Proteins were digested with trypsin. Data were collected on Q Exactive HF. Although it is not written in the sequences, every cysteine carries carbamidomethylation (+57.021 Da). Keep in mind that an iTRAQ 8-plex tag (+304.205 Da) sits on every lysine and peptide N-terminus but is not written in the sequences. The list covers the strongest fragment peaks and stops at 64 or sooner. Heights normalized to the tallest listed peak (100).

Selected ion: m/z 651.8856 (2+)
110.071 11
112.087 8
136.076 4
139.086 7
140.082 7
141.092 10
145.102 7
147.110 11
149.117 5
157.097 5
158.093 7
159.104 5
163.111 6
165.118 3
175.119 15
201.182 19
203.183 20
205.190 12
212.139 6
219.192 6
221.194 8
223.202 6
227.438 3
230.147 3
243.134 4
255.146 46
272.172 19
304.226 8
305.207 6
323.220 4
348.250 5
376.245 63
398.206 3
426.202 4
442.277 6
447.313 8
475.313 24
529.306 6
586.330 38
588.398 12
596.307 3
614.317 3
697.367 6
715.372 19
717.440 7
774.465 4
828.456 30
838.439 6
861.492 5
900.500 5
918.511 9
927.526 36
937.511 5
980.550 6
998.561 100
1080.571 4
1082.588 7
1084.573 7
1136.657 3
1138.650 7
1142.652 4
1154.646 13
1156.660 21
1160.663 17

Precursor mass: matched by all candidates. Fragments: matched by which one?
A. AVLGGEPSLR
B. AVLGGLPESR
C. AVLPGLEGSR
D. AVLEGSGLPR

Choice D, AVLEGSGLPR. Compare the matched b and y ions: 7 for A, 7 for B, 7 for C and 15 for D.

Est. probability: 99%
Ion assignments: imm. R-NH3 = 112.09, y(1)-NH3 = 158.09, y(1) = 175.12, internal LE = 243.13, y(2)-NH3 = 255.15, y(2) = 272.17, a(1) = 348.25, b(1) = 376.25, y(4) = 442.28, b(2) = 475.31, y(5) = 529.31, y(6) = 586.33, b(3) = 588.40, y(7)-H2O = 697.37, y(7) = 715.37, b(4) = 717.44, b(5) = 774.47, y(8) = 828.46, b(6) = 861.49, b(7)-H2O = 900.50, b(7) = 918.51, y(9) = 927.53